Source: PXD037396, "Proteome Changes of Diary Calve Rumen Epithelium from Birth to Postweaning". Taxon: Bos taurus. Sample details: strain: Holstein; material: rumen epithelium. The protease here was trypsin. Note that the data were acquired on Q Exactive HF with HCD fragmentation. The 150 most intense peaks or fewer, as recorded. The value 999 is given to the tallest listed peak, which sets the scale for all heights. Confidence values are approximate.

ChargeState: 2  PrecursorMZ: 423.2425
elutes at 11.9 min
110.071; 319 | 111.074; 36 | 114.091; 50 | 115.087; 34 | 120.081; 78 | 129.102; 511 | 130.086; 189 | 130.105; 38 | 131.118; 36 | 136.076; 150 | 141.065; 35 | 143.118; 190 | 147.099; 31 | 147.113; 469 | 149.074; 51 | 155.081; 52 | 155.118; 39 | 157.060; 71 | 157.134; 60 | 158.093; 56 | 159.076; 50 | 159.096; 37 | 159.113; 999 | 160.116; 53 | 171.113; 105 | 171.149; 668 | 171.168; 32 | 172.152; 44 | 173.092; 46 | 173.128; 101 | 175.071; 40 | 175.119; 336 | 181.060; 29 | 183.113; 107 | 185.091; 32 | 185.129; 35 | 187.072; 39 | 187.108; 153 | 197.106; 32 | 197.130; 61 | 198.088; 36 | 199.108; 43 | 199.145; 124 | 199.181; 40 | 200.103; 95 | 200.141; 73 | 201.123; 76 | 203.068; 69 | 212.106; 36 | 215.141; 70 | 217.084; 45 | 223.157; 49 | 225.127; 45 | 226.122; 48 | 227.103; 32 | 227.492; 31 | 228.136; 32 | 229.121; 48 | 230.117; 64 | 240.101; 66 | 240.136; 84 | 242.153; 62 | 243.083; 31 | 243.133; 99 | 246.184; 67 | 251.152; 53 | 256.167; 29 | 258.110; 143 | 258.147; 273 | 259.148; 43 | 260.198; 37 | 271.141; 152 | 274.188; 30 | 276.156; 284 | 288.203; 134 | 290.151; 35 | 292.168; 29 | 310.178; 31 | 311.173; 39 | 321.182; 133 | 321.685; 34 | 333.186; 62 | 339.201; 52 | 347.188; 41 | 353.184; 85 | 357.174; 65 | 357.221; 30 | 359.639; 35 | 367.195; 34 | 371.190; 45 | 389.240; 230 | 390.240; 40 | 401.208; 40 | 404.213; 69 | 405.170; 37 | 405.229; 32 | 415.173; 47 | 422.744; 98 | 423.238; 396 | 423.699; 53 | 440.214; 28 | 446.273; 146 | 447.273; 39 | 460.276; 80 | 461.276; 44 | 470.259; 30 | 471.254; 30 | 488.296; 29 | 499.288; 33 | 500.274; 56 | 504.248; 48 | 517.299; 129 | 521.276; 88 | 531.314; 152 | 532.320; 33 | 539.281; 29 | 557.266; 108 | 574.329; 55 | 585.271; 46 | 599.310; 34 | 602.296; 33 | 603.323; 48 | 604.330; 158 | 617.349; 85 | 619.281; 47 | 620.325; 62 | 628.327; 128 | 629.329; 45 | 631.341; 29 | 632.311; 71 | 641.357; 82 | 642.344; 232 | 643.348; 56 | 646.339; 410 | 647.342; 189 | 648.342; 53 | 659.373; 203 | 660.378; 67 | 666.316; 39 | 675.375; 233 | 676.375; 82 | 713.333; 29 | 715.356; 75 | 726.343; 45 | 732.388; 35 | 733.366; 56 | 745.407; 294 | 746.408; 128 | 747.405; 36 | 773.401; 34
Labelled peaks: 129.102 (y1-H2O), 130.086 (y1-NH3), 130.105 (y1-H2O 13C), 147.113 (y1), 242.153 (b2), 258.147 (y2-H2O), 259.148 (y2-H2O 13C), 276.156 (y2), 311.173 (b3-H2O), 404.213 (y4), 423.238 (precursor^2), 499.288 (b5), 500.274 (y5-NH3), 517.299 (y5), 604.330 (y6), 715.356 (y7-NH3), 732.388 (y7)
Candidate: LQSLGAEK
How sure: very strong
Modifications: none | Chemical formula: C36H64N10O13 | Bond coverage: 7 of 7 | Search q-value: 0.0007 | From protein: Envoplakin (EVPL, E1B9N6) | Organism: Bos taurus | Observed mass: 844.470 Da | Residues the ladder does not order: none